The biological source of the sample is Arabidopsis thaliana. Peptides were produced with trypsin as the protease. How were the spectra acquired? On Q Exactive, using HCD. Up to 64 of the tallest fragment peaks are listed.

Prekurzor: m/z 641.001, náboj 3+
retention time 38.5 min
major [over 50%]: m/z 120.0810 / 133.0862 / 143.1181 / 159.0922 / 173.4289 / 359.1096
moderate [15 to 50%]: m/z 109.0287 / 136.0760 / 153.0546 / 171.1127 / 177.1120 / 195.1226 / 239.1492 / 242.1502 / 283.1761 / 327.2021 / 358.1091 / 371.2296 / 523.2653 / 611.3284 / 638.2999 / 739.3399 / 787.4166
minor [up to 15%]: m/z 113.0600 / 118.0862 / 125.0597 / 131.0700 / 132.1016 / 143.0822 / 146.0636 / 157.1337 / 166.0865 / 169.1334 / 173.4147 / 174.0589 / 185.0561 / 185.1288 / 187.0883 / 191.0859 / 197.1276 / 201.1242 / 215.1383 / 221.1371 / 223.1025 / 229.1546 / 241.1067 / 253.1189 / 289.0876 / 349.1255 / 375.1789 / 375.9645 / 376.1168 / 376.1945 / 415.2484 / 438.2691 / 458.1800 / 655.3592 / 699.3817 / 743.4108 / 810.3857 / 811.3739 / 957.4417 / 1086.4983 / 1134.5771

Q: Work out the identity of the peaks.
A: 120.08 F immonium; 143.12 a_2; 171.11 b_2; 242.15 b_3; 376.19 y_3; 523.27 y_4; 638.30 y_5; 739.34 y_6; 810.39 y_7; 957.44 y_8; 1086.50 y_9

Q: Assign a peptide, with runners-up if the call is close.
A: GIAIGNPVLEFATDFNSR [high]

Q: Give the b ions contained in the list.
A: b2 and b3.